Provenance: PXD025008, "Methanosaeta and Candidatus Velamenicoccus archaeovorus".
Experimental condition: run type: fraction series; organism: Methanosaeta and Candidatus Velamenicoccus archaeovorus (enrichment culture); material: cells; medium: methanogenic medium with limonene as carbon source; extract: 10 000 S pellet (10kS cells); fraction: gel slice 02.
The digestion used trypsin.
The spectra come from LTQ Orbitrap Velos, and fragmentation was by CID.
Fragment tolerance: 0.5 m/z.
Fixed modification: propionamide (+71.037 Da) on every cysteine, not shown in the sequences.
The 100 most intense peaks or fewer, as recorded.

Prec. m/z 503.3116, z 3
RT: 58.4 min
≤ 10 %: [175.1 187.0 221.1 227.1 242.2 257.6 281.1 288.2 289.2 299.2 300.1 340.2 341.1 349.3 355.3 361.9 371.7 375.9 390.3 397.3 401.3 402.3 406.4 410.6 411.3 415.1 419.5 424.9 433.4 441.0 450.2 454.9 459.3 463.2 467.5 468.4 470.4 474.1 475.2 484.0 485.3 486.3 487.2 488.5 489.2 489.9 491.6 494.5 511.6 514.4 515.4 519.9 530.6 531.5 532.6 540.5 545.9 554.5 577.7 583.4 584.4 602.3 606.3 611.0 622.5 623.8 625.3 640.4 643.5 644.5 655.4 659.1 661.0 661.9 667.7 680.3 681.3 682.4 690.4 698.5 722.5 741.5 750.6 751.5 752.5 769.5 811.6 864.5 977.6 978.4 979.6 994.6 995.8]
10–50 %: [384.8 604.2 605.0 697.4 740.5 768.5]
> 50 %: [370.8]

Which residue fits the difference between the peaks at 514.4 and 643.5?
Delta = 129.1; match: glutamate (E) (residue mass 129.0).

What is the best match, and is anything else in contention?
KLLDLNAPEIIIR [near certain, 99%]

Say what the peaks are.
288.2 -> y2; 349.3 -> b6++; 370.8 -> y6++; 384.8 -> b7++; 401.3 -> y3; 402.3 -> y3 13C; 406.4 -> y7++; 433.4 -> b8++; 470.4 -> b4; 514.4 -> y4; 515.4 -> y4 13C; 554.5 -> b10++; 583.4 -> b5; 584.4 -> b5 13C; 611.0 -> b11++; 643.5 -> y5; 644.5 -> y5 13C; 697.4 -> b6; 698.5 -> b6 13C; 740.5 -> y6; 741.5 -> y6 13C; 768.5 -> b7; 769.5 -> b7 13C; 994.6 -> b9

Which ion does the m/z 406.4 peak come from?
Peak m/z 406.4 -> y7++: the last 7 residues (APEIIIR), charge 2+.